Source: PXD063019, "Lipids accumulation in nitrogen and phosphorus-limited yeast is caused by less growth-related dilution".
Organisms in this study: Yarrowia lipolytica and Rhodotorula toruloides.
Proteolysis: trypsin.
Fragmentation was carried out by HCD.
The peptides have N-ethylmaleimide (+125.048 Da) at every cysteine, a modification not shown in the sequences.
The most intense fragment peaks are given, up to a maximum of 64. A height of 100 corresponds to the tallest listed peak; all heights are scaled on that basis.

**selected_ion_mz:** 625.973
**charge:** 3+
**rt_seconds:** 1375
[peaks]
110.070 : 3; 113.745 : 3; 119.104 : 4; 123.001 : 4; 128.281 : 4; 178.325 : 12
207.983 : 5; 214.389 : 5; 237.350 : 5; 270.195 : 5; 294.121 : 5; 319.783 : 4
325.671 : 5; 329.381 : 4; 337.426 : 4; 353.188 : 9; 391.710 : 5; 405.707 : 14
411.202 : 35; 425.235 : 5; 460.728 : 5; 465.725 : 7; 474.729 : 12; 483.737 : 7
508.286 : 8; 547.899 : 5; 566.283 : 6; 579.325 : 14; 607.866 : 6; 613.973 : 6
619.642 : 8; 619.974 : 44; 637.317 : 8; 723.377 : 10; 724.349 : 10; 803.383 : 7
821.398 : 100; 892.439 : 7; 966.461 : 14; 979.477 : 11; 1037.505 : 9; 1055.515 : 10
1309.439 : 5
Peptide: HVSALASGSSSAPSASTSSGK 99%
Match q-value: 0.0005; Organism: Rhodotorula toruloides; Observed mass: 1874.897 Da; Order taken from the database: H1-L5, S7-G8, S16-K21
Annotation: immonium H 110.07, b_8-H2O^2 353.19, b_9^2 405.71, y_9^2 411.20, b_11-H2O^2 483.74, b_5 508.29, y_6 566.28, b_6 579.33, prec-H2O^3 619.97, y_7 637.32, b_8 723.38, y_8 724.35, y_9-H2O 803.38, y_9 821.40, y_10 892.44, b_11-H2O 966.46, y_11 979.48, b_12-H2O 1037.51, b_12 1055.52